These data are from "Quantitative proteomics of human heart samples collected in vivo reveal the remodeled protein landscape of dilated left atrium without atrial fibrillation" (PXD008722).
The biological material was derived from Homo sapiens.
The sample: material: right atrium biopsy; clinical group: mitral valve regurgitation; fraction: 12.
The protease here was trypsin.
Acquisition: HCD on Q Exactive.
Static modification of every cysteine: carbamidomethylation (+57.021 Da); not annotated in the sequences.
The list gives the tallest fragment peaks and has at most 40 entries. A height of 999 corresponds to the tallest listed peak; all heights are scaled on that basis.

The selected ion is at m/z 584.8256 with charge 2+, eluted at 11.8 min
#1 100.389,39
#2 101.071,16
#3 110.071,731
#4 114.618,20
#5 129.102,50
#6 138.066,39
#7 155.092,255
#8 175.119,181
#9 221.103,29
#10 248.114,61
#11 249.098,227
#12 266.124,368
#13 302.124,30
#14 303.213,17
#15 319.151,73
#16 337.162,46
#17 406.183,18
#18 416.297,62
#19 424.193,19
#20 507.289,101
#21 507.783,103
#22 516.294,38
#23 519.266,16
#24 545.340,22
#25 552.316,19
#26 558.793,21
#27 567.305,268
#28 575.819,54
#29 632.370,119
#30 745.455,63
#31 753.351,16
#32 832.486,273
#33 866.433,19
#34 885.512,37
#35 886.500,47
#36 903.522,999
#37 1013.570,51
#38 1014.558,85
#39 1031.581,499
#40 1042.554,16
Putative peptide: HQASISELKR [99%]
PTMs: none
Elemental formula: C49H85N17O16
Monoisotopic mass: 1167.6360 Da
Error: +0.5 ppm
Bonds covered: 9 of 9
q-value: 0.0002
From protein: Band 4.1-like protein 2 (EPB41L2, O43491)
Location: 644-653
Neutral mass: 1167.637 Da
Order not shown by the fragments: none
Assignments: 175.119 is y1, 303.213 is y2, 416.297 is y3, 545.340 is y4, 632.370 is y5, 745.455 is y6, 832.486 is y7, 903.522 is y8, 1031.581 is y9, 516.294 is y9²⁺, 266.124 is b2, 337.162 is b3, 424.193 is b4, 753.351 is b7, 866.433 is b8, 885.512 is y8-H2O, 886.500 is y8-NH3, 1013.570 is y9-H2O, 1014.558 is y9-NH3, 507.289 is y9-H2O²⁺, 507.783 is y9-NH3²⁺, 248.114 is b2-H2O, 249.098 is b2-NH3, 319.151 is b3-H2O, 406.183 is b4-H2O, 519.266 is b5-H2O, 575.819 is parent-H2O²⁺, 101.071 is imm. Q, 110.071 is imm. H